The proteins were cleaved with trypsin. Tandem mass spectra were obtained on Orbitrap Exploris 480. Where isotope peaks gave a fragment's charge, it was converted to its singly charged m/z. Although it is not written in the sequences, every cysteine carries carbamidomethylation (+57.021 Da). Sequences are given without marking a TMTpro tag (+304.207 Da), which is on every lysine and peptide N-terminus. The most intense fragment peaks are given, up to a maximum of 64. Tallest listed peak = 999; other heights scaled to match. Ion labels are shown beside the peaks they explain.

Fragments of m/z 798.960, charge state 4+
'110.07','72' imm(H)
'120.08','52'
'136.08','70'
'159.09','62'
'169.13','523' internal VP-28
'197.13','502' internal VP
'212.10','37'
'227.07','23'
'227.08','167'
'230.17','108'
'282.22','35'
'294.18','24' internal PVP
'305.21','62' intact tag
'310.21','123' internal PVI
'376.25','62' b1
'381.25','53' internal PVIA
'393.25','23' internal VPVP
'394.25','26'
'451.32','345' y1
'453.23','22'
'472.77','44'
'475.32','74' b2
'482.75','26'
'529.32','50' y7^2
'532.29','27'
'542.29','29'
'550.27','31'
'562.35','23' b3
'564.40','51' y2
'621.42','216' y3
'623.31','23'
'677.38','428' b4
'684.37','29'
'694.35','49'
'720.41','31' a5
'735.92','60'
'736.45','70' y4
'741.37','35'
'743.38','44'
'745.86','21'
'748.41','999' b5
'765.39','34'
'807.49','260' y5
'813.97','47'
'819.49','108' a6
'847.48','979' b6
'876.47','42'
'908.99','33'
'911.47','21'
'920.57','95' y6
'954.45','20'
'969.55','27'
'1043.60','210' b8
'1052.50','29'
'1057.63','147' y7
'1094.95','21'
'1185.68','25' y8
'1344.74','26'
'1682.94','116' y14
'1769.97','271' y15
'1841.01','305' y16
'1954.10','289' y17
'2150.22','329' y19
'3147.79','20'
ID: AVSDAVPVPVIASGGVGNLQHLADGIK, 0.99
Monoisotopic mass: 3191.8163 Da
Matched intensity: 84%
Cleavages seen: 19 of 26
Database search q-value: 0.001
Order not shown by the fragments: P7-V8, P9-V10, G14-L19